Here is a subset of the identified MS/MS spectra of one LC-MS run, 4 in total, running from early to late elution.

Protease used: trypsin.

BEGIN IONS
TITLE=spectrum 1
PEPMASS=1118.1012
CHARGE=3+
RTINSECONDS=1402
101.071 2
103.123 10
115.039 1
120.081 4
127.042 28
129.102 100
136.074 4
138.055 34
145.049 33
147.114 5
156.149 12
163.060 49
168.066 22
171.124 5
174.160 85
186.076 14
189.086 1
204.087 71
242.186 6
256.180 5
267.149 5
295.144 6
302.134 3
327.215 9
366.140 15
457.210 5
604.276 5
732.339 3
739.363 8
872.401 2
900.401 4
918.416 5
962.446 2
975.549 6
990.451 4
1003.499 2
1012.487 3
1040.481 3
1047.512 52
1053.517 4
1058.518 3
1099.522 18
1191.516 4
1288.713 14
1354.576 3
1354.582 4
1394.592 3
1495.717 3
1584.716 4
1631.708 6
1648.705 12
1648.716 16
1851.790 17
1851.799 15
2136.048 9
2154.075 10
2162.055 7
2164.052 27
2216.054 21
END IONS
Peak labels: 101.071 = imm Q | 120.081 = imm F | 129.102 = y1-H2O | 136.074 = imm Y | 138.055 = HexNAc fragment | 147.114 = y1 | 168.066 = HexNAc-2H2O | 186.076 = HexNAc-H2O | 204.087 = HexNAc | 267.149 = a2 | 295.144 = b2 | 366.140 = HexHexNAc | 457.210 = y3 | 604.276 = y4 | 732.339 = y5 | 990.451 = y8 | 1040.481 = y9-CH4SO | 1191.516 = y10 | 1354.576 = y11 | 1648.705 = Y0 | 1851.790 = Y1
Candidate: FFYSNN(HexNAc2Hex8)GSQFYM(ox)K picked at isotope +1
Chance of being right: 0.90
Alternatives: nothing close
PTMs: an N-glycan of composition HexNAc2Hex8 on N6 and oxidation on M12

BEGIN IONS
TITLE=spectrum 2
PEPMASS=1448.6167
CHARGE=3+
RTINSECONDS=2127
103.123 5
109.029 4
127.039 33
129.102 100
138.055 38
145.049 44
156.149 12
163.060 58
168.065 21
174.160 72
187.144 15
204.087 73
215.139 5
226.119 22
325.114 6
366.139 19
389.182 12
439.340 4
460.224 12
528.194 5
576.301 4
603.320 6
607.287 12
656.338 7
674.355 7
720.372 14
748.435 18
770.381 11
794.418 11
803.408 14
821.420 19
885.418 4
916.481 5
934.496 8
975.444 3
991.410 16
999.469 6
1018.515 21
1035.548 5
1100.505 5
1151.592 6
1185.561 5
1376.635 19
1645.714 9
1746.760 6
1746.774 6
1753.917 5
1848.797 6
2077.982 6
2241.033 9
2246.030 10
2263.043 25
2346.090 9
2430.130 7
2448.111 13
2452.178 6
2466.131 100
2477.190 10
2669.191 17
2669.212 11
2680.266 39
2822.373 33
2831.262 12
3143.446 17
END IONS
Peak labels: 129.102 = y1-H2O | 138.055 = HexNAc fragment | 168.065 = HexNAc-2H2O | 187.144 = a2 | 204.087 = HexNAc | 215.139 = b2 | 366.139 = HexHexNAc | 389.182 = internal PQY | 460.224 = internal PQYA | 528.194 = Hex2HexNAc | 576.301 = y5 | 603.320 = b5 | 607.287 = internal PQYAF | 656.338 = b6-H2O | 674.355 = b6 | 720.372 = internal PQYAFI | 770.381 = y7 | 803.408 = b7-H2O | 821.420 = b7 | 885.418 = y8 | 916.481 = b8-H2O | 934.496 = b8 | 999.469 = y9 | 1018.515 = b9-NH3 | 1035.548 = b9 | 1100.505 = y10 | 2246.030 = y20-NH3 | 2263.043 = y20 | 2477.190 = Y0 | 2680.266 = Y1
Candidate: TLPQYAFITPNMTNDGHDSNIK with an N-glycan of about 1867 Da, composition not settled
Chance of being right: 0.90
Alternatives: nothing close

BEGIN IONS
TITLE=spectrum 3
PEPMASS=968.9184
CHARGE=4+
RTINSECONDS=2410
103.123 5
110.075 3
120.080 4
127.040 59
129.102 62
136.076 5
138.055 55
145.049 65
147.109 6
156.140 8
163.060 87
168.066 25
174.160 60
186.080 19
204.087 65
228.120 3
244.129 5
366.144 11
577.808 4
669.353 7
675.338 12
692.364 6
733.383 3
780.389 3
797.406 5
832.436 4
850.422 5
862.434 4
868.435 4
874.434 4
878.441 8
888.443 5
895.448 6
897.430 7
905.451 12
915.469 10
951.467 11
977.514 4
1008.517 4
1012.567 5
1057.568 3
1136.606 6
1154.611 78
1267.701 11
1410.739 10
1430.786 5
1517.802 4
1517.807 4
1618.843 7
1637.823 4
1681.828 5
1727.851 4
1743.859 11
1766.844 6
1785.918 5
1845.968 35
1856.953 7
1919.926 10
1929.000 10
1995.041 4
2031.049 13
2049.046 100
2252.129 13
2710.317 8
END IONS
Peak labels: 120.080 = imm F | 129.102 = y1-H2O | 136.076 = imm Y | 138.055 = HexNAc fragment | 168.066 = HexNAc-2H2O | 186.080 = HexNAc-H2O | 204.087 = HexNAc | 366.144 = HexHexNAc | 577.808 = y9^2+ | 669.353 = y5 | 675.338 = b6-NH3 | 692.364 = b6 | 780.389 = y6-NH3 | 797.406 = y6 | 850.422 = b14^2+ | 1057.568 = y8 | 1136.606 = y9-H2O | 1154.611 = y9 | 1267.701 = y10 | 1430.786 = y11 | 1517.802 = y12 | 1618.843 = y13 | 1681.828 = b14-H2O | 1845.968 = Y0 | 2049.046 = Y1 | 2252.129 = Y2
Candidate: LN(HexNAc2Hex10)TSYIPFLQHTFHK
Chance of being right: 0.90
Alternatives: nothing close
PTMs: an N-glycan of composition HexNAc2Hex10 on N2

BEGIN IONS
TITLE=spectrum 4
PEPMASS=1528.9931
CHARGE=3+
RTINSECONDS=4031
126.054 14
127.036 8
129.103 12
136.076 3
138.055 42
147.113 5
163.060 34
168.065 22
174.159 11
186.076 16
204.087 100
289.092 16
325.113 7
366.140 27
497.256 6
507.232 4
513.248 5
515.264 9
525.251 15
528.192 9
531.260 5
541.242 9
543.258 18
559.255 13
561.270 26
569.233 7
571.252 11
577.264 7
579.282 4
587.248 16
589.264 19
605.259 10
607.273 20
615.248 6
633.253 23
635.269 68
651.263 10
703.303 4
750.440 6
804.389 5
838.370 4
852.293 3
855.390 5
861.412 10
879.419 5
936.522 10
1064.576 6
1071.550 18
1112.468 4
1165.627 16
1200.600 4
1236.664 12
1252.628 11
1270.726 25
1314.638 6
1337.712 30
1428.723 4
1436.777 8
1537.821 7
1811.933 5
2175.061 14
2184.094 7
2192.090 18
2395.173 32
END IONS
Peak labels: 129.103 = y1-H2O | 136.076 = imm Y | 138.055 = HexNAc fragment | 147.113 = y1 | 168.065 = HexNAc-2H2O | 186.076 = HexNAc-H2O | 204.087 = HexNAc | 366.140 = HexHexNAc | 528.192 = Hex2HexNAc | 750.440 = y6 | 838.370 = b7-NH3 | 855.390 = b7 | 936.522 = y7 | 1064.576 = y8 | 1165.627 = y9 | 1236.664 = y10 | 1337.712 = y11 | 1436.777 = y12 | 1537.821 = y13 | 2192.090 = Y0 | 2395.173 = Y1
Candidate: YVYNDTVTATQWLIDYVK with an N-glycan of about 2393 Da, composition not settled
Chance of being right: 0.90
Alternatives: nothing close